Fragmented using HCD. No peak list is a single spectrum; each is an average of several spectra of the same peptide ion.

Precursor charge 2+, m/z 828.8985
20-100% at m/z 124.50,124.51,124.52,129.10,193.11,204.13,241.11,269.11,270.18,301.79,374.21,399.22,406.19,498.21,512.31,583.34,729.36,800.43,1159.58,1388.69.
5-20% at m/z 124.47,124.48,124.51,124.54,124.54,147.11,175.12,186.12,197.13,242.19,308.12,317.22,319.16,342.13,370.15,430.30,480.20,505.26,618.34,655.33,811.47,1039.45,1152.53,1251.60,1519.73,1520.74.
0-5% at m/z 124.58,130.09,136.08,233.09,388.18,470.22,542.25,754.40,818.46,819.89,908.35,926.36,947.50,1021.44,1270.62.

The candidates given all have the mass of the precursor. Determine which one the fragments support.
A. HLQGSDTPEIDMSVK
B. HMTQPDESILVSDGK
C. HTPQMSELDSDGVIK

B - HMTQPDESILVSDGK. In terms of matched b and y ions, the counts are 2 for A, 18 for B and 4 for C.

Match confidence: 99%
Peak identities:
* 129.10 = y1-H2O
* 130.09 = y1-NH3
* 147.11 = y1
* 186.12 = y2-H2O
* 204.13 = y2
* 233.09 = internal MT
* 241.11 = a2
* 269.11 = b2
* 319.16 = y3
* 342.13 = internal PDE
* 370.15 = b3
* 388.18 = y4-H2O
* 406.19 = y4
* 470.22 = a4
* 480.20 = b4-H2O
* 498.21 = b4
* 505.26 = y5
* 542.25 = internal PDESI
* 618.34 = y6
* 655.33 = internal PDESIL
* 818.46 = y8
* 819.89 = p-H2O^2
* 908.35 = b8-H2O
* 926.36 = b8
* 947.50 = y9
* 1021.44 = b9-H2O
* 1039.45 = b9
* 1152.53 = b10
* 1159.58 = y11
* 1251.60 = b11
* 1270.62 = y12-NH3
* 1388.69 = y13
* 1519.73 = y14
* 1520.74 = y14+i